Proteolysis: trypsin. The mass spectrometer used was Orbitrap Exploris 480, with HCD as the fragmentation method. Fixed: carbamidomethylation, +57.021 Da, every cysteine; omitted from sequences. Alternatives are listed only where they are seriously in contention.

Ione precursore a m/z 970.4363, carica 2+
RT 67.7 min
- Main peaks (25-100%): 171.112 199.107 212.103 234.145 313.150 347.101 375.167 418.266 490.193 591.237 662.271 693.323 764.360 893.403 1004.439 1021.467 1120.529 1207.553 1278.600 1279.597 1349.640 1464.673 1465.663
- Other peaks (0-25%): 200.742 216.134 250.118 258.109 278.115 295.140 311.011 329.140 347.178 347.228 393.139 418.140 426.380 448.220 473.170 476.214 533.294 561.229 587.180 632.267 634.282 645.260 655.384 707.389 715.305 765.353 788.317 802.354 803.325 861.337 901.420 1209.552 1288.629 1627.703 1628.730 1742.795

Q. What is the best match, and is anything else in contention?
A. TPNYDAASVQEACDAISK, probability 0.99

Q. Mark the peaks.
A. 171.11 [a2], 199.11 [b2], 212.10 [int(PN)], 216.13 [y2-H2O], 234.15 [y2], 250.12 [int(NY-CO)], 258.11 [int(QE)], 278.12 [int(NY)], 295.14 [b3-H2O], 313.15 [b3], 347.10 [int(ACD)], 347.23 [y3], 375.17 [int(PNY)], 393.14 [int(NYD)], 418.14 [int(ACDA)], 418.27 [y4], 448.22 [a4], 476.21 [b4], 490.19 [int(PNYD)], 533.29 [y5], 561.23 [int(PNYDA)], 591.24 [b5], 632.27 [int(PNYDAA)], 634.28 [a6], 662.27 [b6], 693.32 [y6], 715.31 [b7-H2O], 764.36 [y7], 803.33 [b8-NH3], 893.40 [y8], 1004.44 [y9-NH3], 1021.47 [y9], 1120.53 [y10], 1207.55 [y11], 1278.60 [y12], 1279.60 [y12 isotope], 1349.64 [y13], 1464.67 [y14]

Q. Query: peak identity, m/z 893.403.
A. The peak at m/z 893.403 comes from y8, that is, the last 8 residues (EACDAISK), charge 1+.